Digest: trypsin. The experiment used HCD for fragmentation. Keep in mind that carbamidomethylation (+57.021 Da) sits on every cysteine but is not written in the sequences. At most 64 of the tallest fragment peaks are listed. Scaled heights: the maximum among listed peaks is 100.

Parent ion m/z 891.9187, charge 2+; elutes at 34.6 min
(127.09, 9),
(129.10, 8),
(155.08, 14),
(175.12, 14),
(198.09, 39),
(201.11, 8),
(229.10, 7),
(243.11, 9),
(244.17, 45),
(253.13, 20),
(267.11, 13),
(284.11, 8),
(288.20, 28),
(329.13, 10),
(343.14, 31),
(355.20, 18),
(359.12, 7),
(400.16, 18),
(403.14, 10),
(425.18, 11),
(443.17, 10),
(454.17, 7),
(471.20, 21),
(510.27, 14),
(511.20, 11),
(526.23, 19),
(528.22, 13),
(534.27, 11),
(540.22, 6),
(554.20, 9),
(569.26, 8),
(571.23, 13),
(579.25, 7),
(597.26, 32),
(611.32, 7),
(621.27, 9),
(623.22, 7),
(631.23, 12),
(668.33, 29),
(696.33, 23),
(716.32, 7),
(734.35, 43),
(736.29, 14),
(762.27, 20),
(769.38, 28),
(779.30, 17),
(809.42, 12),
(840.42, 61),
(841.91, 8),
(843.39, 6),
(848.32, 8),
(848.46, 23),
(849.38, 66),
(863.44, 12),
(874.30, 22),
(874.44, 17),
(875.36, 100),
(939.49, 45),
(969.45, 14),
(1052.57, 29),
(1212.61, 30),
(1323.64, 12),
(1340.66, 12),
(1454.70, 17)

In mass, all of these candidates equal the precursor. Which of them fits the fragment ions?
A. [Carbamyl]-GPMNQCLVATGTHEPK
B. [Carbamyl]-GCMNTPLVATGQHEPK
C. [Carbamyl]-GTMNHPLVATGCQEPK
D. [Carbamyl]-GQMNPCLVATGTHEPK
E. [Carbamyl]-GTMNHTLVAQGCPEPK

Candidate A.

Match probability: 99%
Explained peaks: y(2) (244.17), y(4) (510.27), y(5) (611.32), y(6) (668.33), y(7) (769.38), y(8) (840.42), y(9) (939.49), y(10) (1052.57), y(11) (1212.61), y(12) (1340.66), y(13) (1454.70), y(15)^2 (841.91), b(2) (198.09), b(3) (329.13), b(4) (443.17), b(5) (571.23), y(1)-H2O (129.10), y(3)-H2O (355.20), y(12)-NH3 (1323.64), b(5)-NH3 (554.20), int(PMN) (343.14), int(NQC) (403.14), int(GTHE) (425.18), int(PMNQ) (471.20), int(PMNQC) (631.23)